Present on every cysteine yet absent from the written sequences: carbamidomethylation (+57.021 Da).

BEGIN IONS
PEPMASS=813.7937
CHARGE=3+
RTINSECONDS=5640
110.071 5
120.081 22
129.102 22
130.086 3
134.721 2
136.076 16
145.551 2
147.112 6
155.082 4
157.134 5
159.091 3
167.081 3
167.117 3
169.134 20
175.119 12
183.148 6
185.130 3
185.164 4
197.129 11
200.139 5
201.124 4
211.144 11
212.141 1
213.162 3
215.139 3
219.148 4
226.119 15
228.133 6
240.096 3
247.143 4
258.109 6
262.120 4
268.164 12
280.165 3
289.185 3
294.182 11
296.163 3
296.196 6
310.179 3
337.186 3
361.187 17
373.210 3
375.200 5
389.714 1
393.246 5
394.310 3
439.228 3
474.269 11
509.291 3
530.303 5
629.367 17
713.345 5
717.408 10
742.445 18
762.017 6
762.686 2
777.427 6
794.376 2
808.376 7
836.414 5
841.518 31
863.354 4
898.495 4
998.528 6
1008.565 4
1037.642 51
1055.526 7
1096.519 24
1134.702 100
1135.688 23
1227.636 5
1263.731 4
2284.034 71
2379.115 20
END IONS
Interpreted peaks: immonium F (120.081), y(1) (175.119), a(2) (219.148), b(2) (247.143), internal PPV (294.182), internal PVV (296.196), b(3) (361.187), internal FNL (375.200), internal PPVV (393.246), b(4) (474.269), y(4) (530.303), y(5) (629.367), y(6) (742.445), y(7) (841.518), y(9) (1037.642), y(10) (1134.702), y(11) (1263.731)
Potential peptides:
* VFNLITSSSVQEPPVVLVQNLR - very strong
Modified residues: none
Elemental formula: C110H183N29O33
Monoisotopic mass: 2438.3533 Da
Mass error: +2.4 ppm
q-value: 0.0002
Order taken from the database: V1-F2, I5-Q11, P14-V15, Q19-L21

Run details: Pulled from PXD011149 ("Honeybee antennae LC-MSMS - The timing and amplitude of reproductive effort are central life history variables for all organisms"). The biological material was derived from Apis mellifera. Protein cleavage by trypsin. Mass spectrometer used: Q Exactive.